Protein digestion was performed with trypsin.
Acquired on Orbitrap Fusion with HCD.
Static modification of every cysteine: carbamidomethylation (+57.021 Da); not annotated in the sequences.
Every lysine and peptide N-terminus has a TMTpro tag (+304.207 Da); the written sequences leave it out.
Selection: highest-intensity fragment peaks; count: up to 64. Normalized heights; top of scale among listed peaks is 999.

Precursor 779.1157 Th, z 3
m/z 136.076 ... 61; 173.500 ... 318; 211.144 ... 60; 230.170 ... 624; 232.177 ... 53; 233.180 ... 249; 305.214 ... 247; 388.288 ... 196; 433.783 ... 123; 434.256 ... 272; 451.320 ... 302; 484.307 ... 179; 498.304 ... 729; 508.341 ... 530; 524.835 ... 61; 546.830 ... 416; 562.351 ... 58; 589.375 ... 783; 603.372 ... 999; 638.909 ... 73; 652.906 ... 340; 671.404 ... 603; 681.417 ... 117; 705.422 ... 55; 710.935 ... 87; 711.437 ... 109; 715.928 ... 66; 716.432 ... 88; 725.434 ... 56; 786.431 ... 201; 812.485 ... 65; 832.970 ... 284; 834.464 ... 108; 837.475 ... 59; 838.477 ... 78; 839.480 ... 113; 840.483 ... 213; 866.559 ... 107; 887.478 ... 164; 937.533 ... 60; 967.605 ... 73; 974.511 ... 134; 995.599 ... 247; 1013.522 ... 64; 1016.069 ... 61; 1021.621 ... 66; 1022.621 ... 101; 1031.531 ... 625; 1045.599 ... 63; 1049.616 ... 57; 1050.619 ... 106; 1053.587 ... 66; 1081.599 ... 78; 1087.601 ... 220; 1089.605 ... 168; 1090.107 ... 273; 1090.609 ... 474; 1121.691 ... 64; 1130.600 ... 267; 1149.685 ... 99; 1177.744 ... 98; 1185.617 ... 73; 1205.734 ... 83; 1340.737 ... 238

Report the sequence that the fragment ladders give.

Since the precursor at m/z 779.1157 has charge 3+, its neutral mass is 2334.325 Da.

Stepping through the y ions from the C-terminus, beginning from water plus a proton (19.018):
y1 451.320: +432.302 = K(+304.21)
y2 508.341: +57.021 = G
y3 671.404: +163.063 = Y
y4 786.431: +115.027 = D
y5 887.478: +101.047 = T
y6 974.511: +87.033 = S
y7 1031.531: +57.020 = G
y8 1130.600: +99.069 = V
y10 1340.737: +210.137 = a gap that fits L/I + P (order open)
Going from the last y ion to the whole peptide (MH+): 994.60 = a gap (residues unknown)

The b-ion series, read from the N-terminus, with a start of 1.007 (one proton):
b1 434.256: +433.249 = E with the terminal +304.21
b2 866.559: +432.303 = K(+304.21)
b3 995.599: +129.040 = E
b5 1205.734: +210.135 = a gap that fits L/I + P (order open)

So far the sequence reads EKE{210.135}VGSTDYGK, with masses in place of the unread parts.

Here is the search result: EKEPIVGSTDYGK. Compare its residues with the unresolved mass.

210.135 Da is PI, whose residues add up to 210.137.
Its calculated mass is 2334.325 Da, and the precursor gives 2334.325.

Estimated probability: 99%
Identified fragments:
ion	m/z
y1	451.320
y2	508.341
y3	671.404
y4	786.431
y5	887.478
y6	974.511
y7	1031.531
y8	1130.600
y10	1340.737
b1	434.256
b2	866.559
b2++	433.783
b3	995.599
b3++	498.304
b4++	546.830
b5	1205.734
b5++	603.372
b6++	652.906
b7++	681.417
b10++	832.970
y7-H2O	1013.522
b8-H2O++	715.928
a3	967.605
a5	1177.744
int PI	211.144
int KE	562.351
Imm-Y	136.076
tag ion	305.214
b8-H2O++ 13C	716.432